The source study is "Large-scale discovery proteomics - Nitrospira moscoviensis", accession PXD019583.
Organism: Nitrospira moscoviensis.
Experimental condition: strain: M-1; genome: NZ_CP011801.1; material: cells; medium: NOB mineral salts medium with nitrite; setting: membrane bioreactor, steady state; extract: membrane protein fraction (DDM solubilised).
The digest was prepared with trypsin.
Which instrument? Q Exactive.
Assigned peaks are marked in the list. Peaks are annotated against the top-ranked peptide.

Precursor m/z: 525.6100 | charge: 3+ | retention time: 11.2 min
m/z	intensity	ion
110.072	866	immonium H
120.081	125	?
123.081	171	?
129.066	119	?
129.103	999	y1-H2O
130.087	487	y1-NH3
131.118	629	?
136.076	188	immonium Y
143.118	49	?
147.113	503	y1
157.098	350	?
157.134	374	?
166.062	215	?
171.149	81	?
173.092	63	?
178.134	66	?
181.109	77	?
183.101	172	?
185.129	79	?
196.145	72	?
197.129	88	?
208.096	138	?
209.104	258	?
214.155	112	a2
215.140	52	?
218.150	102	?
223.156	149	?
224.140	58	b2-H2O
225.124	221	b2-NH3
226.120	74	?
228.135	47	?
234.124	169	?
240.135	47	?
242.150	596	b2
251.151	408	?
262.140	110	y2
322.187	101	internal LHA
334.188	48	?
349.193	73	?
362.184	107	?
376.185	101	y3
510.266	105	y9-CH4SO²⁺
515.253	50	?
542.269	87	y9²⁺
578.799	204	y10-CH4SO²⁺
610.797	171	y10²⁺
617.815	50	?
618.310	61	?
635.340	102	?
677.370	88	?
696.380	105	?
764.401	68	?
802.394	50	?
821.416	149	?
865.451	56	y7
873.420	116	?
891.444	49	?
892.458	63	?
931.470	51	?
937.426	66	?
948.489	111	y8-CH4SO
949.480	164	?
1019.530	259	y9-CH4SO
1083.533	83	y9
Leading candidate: LQLHAM[Oxidation]ARVYNDK [very high]
Modified residues: oxidation on M6; Theoretical neutral mass: 1573.8035 Da; Mass error: +3.0 ppm; Bonds covered: 7 of 12; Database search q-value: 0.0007; Protein match: Peptidase C14 caspase domain-containing protein (NITMOv2_3684, A0A0K2GGK9); Protein positions: 136-148; Order not shown by the fragments: L1-Q2, A5-M6, A7-Y10